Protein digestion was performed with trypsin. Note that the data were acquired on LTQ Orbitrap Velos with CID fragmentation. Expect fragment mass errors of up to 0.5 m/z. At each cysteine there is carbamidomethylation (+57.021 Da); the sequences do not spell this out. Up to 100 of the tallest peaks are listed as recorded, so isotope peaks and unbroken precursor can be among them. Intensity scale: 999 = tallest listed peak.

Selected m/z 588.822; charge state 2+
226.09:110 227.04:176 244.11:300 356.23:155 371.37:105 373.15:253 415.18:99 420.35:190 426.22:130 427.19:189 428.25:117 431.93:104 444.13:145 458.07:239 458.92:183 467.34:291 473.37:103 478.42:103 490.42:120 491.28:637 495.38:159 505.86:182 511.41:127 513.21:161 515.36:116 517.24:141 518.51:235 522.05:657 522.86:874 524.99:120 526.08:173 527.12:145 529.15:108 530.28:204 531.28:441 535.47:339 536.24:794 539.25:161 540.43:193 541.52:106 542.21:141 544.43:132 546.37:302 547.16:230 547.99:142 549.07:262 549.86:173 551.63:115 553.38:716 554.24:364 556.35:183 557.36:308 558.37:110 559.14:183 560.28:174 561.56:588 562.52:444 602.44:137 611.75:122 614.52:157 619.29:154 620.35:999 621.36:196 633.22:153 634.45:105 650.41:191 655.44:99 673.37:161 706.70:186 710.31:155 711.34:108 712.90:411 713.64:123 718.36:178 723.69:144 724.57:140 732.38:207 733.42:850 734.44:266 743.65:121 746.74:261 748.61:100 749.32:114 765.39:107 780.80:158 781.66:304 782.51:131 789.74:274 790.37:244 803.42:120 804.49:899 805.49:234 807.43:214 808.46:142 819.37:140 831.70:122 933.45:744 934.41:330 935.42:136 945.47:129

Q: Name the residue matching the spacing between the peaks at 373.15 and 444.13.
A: The step is 70.98; alanine (A) has residue mass 71.04 and matches it.

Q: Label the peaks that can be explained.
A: y3 +VK(+8)R(+10) at 420.35, y4 +A at 491.28, y5 +E at 620.35, y6 +L at 733.42, y7 +A at 804.49, y8 +E at 933.45, y9++ +Q at 531.28, b2 +DQ at 244.11, b3 +E at 373.15, b4 +A at 444.13, b5 +L at 557.36, b2-H2O at 226.09, b2-NH3 at 227.04, b4-H2O at 426.22, b4-NH3 at 427.19, b5-H2O at 539.25, b5 13C at 558.37, y5 13C at 621.36, y6 13C at 734.44, y7 13C at 805.49, y8 13C at 934.41

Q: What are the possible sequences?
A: DQEALEAVK(+8)R(+10), probability 99%

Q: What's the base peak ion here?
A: Assignment for m/z 620.35: y5, i.e. the last 5 residues (EAVKR), charge 1+.

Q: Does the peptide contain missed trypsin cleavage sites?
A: It has none.

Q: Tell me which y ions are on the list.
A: y3, y4, y5, y6, y7, y8 and y9.

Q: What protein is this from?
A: Structural maintenance of chromosomes protein 2 (SMC2, O95347), residues 447 to 456.